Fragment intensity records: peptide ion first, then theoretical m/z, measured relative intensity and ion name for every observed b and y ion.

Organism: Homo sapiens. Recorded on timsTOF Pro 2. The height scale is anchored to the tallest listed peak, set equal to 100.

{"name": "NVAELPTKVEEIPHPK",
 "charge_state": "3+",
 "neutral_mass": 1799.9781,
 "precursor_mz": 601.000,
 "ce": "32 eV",
 "moz": [244.1656, 381.2245, 414.1983, 589.3324, 591.3613, 637.8588, 694.4008, 794.4407, 849.4465, 948.5149],
 "rel": [66, 44, 59, 95, 55, 100, 63, 48, 55, 44],
 "ion": ["y2", "y3", "b4", "y10++", "y5", "y11++", "y12++", "y14++", "y7", "y8"]}

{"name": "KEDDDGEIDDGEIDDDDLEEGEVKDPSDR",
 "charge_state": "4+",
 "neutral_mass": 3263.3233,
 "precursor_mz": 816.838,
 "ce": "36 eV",
 "moz": [258.1448, 373.1718, 474.2307, 488.1987, 566.2675, 566.7175, 589.2576, 595.2282, 603.2256, 659.7495, 660.2471, 687.3308, 716.2915, 717.3526, 744.8442, 773.8050, 789.2897, 802.3577, 816.4210, 859.8712, 902.3738, 917.3847, 945.4636, 973.9267, 1002.4850, 1017.4007, 1038.4480, 1066.9587, 1124.4722, 1132.4276, 1181.9857, 1189.4491, 1318.4917, 1603.7083],
 "rel": [39, 48, 53, 20, 43, 41, 51, 51, 43, 36, 53, 46, 38, 21, 42, 48, 89, 60, 49, 50, 25, 58, 38, 100, 50, 23, 26, 14, 64, 18, 38, 31, 18, 30],
 "ion": ["b2", "b3", "y4", "b4", "y10++", "b10++", "y5", "b11++", "b5", "b12++", "b6", "y12++", "b13++", "y6", "y13++", "b14++", "b7", "y14++", "y7", "y15++", "b8", "y16++", "y8", "y17++", "y9", "b9", "y18++", "y19++", "y20++", "b10", "y21++", "b11", "b12", "y14"]}

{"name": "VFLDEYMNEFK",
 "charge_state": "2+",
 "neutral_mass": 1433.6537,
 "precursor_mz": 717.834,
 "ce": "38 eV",
 "moz": [247.1441, 294.1812, 360.2282, 537.2667, 668.3073, 767.3610, 831.3705, 960.4131, 1075.4401, 1141.4871, 1188.5242, 1335.5925],
 "rel": [92, 39, 58, 86, 41, 29, 100, 28, 68, 15, 28, 29],
 "ion": ["b2", "y2", "b3", "y4", "y5", "b6", "y6", "y7", "y8", "b9", "y9", "y10"]}

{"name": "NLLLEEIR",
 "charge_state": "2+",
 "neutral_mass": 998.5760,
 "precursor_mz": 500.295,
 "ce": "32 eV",
 "moz": [228.1343, 288.2030, 341.2183, 417.2456, 546.2882, 659.3723, 772.4564],
 "rel": [42, 29, 33, 24, 48, 55, 100],
 "ion": ["b2", "y2", "b3", "y3", "y4", "y5", "y6"]}

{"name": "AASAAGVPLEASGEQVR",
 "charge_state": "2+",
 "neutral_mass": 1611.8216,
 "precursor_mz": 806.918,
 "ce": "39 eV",
 "moz": [301.1506, 372.1878, 429.2092, 528.2776, 531.2885, 588.3100, 675.3420, 738.4145, 746.3792, 867.4570, 875.4218, 938.4942, 988.5058, 1025.5262, 1085.5586, 1184.6270, 1241.6484],
 "rel": [37, 61, 95, 82, 27, 35, 32, 27, 62, 47, 21, 45, 27, 3, 100, 43, 21],
 "ion": ["b4", "b5", "b6", "b7", "y4", "y5", "y6", "b9", "y7", "b10", "y8", "b11", "y9", "b12", "y10", "y11", "y12"]}

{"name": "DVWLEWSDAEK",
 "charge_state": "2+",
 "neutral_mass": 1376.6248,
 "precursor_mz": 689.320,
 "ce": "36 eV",
 "moz": [401.1819, 462.2195, 514.2660, 549.2515, 643.3086, 735.3308, 829.3879, 864.3734, 977.4575, 1163.5367],
 "rel": [50, 52, 57, 42, 37, 100, 21, 51, 32, 33],
 "ion": ["b3", "y4", "b4", "y5", "b5", "y6", "b6", "y7", "y8", "y9"]}

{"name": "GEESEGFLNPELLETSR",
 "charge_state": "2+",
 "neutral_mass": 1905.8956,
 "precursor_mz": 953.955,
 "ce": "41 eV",
 "moz": [316.1139, 363.1987, 492.2412, 532.1885, 589.2100, 605.3253, 718.4094, 736.2784, 849.3625, 944.5048, 963.4054, 1058.5476, 1060.4581],
 "rel": [95, 70, 100, 55, 59, 62, 76, 95, 88, 96, 72, 61, 35],
 "ion": ["b3", "y3", "y4", "b5", "b6", "y5", "y6", "b7", "b8", "y8", "b9", "y9", "b10"]}